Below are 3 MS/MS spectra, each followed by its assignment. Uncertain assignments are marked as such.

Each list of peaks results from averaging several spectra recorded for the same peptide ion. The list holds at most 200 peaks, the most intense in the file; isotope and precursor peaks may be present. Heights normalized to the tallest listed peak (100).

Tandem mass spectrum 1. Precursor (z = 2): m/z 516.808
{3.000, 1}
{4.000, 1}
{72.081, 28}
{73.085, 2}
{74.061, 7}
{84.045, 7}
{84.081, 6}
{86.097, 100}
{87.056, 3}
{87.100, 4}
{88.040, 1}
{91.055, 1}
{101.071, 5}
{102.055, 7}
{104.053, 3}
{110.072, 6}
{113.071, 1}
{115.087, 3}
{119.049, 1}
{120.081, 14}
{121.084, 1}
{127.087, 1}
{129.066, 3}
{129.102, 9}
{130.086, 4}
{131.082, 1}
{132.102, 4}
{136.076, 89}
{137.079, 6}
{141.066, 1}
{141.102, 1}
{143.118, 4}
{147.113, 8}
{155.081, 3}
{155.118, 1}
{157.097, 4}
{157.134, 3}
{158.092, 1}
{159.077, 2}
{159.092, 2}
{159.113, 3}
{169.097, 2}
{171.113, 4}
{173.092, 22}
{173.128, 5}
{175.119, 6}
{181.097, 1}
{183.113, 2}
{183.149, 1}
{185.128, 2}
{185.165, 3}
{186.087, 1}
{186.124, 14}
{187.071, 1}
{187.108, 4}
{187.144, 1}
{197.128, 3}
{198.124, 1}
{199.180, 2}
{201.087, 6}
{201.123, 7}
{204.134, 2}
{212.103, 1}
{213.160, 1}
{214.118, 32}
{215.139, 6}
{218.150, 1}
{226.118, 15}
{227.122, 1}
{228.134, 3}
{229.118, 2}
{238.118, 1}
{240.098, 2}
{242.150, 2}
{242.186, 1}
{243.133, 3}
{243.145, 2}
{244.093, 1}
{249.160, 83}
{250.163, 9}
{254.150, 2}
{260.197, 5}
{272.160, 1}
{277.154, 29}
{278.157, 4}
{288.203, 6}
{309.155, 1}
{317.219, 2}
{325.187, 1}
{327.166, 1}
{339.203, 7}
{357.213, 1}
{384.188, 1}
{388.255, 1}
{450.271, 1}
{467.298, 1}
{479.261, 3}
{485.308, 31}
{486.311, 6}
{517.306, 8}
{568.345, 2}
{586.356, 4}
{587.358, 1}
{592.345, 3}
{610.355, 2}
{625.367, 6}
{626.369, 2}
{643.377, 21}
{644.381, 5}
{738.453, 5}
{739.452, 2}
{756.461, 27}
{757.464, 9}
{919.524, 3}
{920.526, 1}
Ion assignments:
147.113  y1 +K
260.197  y2 +L
388.255  y3 +Q
485.308  y4 +P
586.356  y5 +T
643.377  y6 +G
756.461  y7 +L
919.524  y8 +Y
277.154  b2 +LY
129.102  y1-H2O
130.086  y1-NH3
242.186  y2-H2O
467.298  y4-H2O
568.345  y5-H2O
625.367  y6-H2O
738.453  y7-H2O
249.160  a2
131.082  internal-GT-CO
141.066  internal-GT-H2O
143.118  internal-LG-CO
159.077  internal-GT
171.113  internal-LG
198.124  internal-PQ-CO
226.118  internal-PQ
242.150  internal-QL
254.150  internal-LGT-H2O
272.160  internal-LGT
309.155  internal-TPQ-H2O
327.166  internal-TPQ
339.203  internal-PQL
384.188  internal-GTPQ
74.061  immonium T
84.045  immonium Q-NH3
84.081  immonium K-NH3
86.097  immonium L/I
101.071  immonium Q
136.076  immonium Y
87.100  immonium L/I isotope
137.079  immonium Y isotope
227.122  internal-PQ isotope
250.163  a2 isotope
278.157  b2 isotope
486.311  y4 isotope
587.358  y5 isotope
626.369  y6-H2O isotope
644.381  y6 isotope
739.452  y7-H2O isotope
757.464  y7 isotope
920.526  y8 isotope
Sequence: LYLGTPQLK
Assignment confidence: 0.99
Also possible: none close
Organism: Escherichia coli
Residues whose order the peaks leave open: none

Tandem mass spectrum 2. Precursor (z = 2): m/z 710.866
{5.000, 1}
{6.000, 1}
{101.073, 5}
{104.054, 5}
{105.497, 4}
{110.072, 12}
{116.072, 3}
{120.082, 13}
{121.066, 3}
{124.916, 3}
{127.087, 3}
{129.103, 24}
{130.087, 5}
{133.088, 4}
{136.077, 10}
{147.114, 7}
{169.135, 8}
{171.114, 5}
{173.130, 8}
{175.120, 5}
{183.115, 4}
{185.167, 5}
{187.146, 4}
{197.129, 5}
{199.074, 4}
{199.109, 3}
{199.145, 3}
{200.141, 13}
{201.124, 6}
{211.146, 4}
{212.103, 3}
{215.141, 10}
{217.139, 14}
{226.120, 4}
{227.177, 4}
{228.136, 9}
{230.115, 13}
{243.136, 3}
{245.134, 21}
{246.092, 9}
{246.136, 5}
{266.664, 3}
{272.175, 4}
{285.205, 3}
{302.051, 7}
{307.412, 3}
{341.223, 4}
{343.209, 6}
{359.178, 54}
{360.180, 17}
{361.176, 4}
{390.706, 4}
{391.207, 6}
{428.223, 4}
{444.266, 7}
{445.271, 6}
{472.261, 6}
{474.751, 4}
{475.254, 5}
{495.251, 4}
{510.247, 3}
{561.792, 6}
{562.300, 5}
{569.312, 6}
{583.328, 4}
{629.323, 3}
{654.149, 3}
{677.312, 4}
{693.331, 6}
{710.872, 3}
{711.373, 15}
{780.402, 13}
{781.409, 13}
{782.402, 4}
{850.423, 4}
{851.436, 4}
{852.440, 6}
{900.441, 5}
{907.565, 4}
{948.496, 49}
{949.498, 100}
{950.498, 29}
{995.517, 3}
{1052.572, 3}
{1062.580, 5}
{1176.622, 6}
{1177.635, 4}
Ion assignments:
175.120  y1 +R
272.175  y2 +P
343.209  y3 +A
391.207  y7^2
475.254  y9^2 +PA
1062.580  y10 +L
1176.622  y11 +N
245.134  b2 +LM
359.178  b3 +N
472.261  b4 +L
569.312  b5 +P
852.440  b8 +APN[Deamidated]
949.498  b9 +P
217.139  a2
444.266  a4
710.872  p^2
104.054  immonium M
246.136  b2 isotope
360.180  b3 isotope
950.498  b9 isotope
1177.635  y11 isotope
Sequence: LMNLPAPN[Deamidated]PEAPR
Assignment confidence: 0.60
Also possible: LMN[Deamidated]LPAPNPEAPR 0.35
The peaks do not settle the modification site.
Organism: Escherichia coli

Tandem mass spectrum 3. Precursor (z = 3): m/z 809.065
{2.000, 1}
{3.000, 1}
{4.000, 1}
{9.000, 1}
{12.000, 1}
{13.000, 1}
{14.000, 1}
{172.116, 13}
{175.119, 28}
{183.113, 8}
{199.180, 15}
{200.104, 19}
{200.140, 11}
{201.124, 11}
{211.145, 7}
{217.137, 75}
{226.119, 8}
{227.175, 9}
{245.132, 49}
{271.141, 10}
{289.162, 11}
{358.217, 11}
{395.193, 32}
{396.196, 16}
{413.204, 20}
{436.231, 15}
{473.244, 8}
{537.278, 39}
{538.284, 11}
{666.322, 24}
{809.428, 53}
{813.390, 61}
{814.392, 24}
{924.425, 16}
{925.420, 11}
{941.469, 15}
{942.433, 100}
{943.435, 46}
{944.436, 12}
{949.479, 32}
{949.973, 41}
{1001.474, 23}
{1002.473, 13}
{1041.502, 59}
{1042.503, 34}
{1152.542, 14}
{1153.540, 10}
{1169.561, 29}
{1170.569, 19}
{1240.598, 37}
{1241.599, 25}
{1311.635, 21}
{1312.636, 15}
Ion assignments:
175.119  y1 +R
289.162  y2 +N
436.231  y3 +F
537.278  y4 +T
666.322  y5 +E
813.390  y6 +F
942.433  y7 +E
1041.502  y8 +V
1169.561  y9 +Q
1240.598  y10 +A
1311.635  y11 +A
245.132  b2 +ML
358.217  b3 +L
473.244  b4 +D
1001.474  b9
924.425  y7-H2O
1152.542  y9-NH3
217.137  a2
199.180  internal-LL-CO
200.104  internal-AQ
227.175  internal-LL
271.141  internal-AAQ
538.284  y4 isotope
814.392  y6 isotope
925.420  y7-H2O isotope
943.435  y7 isotope
944.436  y7 2nd isotope
1002.473  b9 isotope
1042.503  y8 isotope
1153.540  y9-NH3 isotope
1170.569  y9 isotope
1241.599  y10 isotope
1312.636  y11 isotope
Sequence: MLLDKN[Deamidated]GNNLAAQVEFETFNR
Assignment confidence: 0.70
Also possible: MLLDKNGN[Deamidated]NLAAQVEFETFNR 0.15; MLLDKNGNN[Deamidated]LAAQVEFETFNR 0.15
The peaks do not settle the modification site.
Organism: Escherichia coli

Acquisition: Species sampled: Escherichia coli. Note that fragmentation was by HCD.